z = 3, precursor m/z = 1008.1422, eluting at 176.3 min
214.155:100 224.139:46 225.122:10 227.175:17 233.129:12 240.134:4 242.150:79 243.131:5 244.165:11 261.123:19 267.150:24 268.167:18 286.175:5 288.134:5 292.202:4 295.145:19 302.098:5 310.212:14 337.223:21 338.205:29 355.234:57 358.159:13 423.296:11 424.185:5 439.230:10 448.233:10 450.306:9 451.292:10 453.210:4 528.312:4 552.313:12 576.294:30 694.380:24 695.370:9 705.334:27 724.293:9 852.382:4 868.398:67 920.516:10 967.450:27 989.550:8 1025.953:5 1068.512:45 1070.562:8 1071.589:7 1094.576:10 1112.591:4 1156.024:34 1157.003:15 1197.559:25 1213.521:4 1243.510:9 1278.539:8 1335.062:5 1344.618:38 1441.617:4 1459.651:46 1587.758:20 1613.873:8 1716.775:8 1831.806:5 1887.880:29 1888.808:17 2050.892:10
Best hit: QLIIEDPYYGNEKDFETVYEQC[Carbamidomethyl]LR
Est. probability: 0.99
Chemical formula: C135H200N32O45S
Precursor error: -0.6 ppm
Intensity explained: 77%
Cleavages seen: 17 of 23
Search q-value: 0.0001
Protein match: Low molecular weight phosphotyrosine protein phosphatase (ACP1, A0A674H2C2)
Location: 234-257
Organism: Taeniopygia guttata
Observed mass: 3021.405 Da
Residues whose order the peaks leave open: Q1-L2, I4-E5, P7-Y8, G10-N11, C22-R24
Peak assignments: 448.233 = y3 | 576.294 = y4 | 705.334 = y5 | 868.398 = y6 | 967.450 = y7 | 1068.512 = y8 | 1197.559 = y9 | 1344.618 = y10 | 1459.651 = y11 | 1587.758 = y12 | 1716.775 = y13 | 1887.880 = y15 | 2050.892 = y16 | 1025.953 = y16++ | 1156.024 = y18++ | 1213.521 = y19++ | 242.150 = b2 | 355.234 = b3 | 1441.617 = y11-H2O | 224.139 = b2-H2O | 225.122 = b2-NH3 | 337.223 = b3-H2O | 338.205 = b3-NH3 | 450.306 = b4-H2O | 451.292 = b4-NH3 | 694.380 = b6-H2O | 695.370 = b6-NH3 | 214.155 = a2 | 227.175 = int. LI | 233.129 = int. PY-CO | 261.123 = int. PY | 358.159 = int. IED | 424.185 = int. PYY | 724.293 = int. PYYGNE

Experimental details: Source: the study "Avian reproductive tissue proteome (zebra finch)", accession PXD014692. Sample species: Taeniopygia guttata. Sample conditions: run type: fraction series; extract: RIPA buffer protein extract, SDS-PAGE in-gel tryptic digest. Digestion enzyme: trypsin. Instrument: Q Exactive (fragmentation by HCD).